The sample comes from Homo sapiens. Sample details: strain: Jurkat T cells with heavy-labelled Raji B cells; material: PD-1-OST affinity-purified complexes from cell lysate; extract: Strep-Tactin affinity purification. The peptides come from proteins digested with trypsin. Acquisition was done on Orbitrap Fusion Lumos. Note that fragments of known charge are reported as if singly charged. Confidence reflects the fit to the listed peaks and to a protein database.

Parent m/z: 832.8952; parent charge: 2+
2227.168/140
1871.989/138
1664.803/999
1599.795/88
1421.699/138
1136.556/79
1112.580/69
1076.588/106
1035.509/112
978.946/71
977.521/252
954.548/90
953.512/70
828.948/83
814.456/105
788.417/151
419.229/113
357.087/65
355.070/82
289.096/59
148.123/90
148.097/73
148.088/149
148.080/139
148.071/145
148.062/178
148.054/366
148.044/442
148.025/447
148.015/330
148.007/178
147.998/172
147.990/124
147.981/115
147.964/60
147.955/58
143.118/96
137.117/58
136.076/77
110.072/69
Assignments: 136.076 -> immonium Y | 137.117 -> y1-H2O | 814.456 -> y7 | 977.521 -> y8 | 1076.588 -> y9 | 1421.699 -> y12
ID: NEGC[Carbamidomethyl]QVYGFLEVNK[Label:13C(6)15N(2)] [probable]
Modifications: carbamidomethylation on C4 and a heavy SILAC label on K14 | Elemental formula: C66[13C]6H109N17[15N]2O24S | Calculated mass: 1663.7756 Da | Precursor mass error: +0.2 ppm | Explained intensity: 12% | Bonds covered: 4 of 13 | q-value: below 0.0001 | From protein: Endoplasmic reticulum-Golgi intermediate compartment protein 3 (ERGIC3, Q9Y282) | Protein positions: 196-209 | Species: Homo sapiens